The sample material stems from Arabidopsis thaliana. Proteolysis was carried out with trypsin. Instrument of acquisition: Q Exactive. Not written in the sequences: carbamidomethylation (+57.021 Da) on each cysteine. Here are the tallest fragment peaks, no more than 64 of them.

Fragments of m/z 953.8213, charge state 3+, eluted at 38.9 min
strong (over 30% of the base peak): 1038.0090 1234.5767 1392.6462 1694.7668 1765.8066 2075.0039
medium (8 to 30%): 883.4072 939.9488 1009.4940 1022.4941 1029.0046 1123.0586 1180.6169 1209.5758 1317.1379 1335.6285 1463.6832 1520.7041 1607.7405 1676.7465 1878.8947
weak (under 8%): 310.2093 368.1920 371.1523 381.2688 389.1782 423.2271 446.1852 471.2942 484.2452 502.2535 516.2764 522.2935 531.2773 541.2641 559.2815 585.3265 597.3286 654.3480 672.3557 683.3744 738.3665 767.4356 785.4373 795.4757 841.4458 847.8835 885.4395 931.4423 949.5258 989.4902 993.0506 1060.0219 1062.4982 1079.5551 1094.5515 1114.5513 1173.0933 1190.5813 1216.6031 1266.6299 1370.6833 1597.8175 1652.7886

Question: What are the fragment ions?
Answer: 423.23 y3, 522.29 y4, 738.37 y6, 885.44 y7, 1022.49 y8, 1234.58 y10, 1335.63 y11, 1392.65 y12, 1463.68 y13, 1520.70 y14, 1607.74 y15, 1694.77 y16, 847.88 y16^2+, 1765.81 y17, 883.41 y17^2+, 1878.89 y18, 939.95 y18^2+, 989.49 y19^2+, 2075.00 y20, 1038.01 y20^2+, 1094.55 y21^2+, 1123.06 y22^2+, 1317.14 y26^2+, 672.36 b7, 785.44 b8, 1676.75 y16-18, 931.44 y18-17^2+, 1029.00 y20-18^2+, 1114.55 y22-17^2+, 597.33 b6-18, 654.35 b7-18, 767.44 b8-18

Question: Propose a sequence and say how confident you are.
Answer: {"LISDSVGIPVIASSGAGTPDHFSEVFEK": 0.99}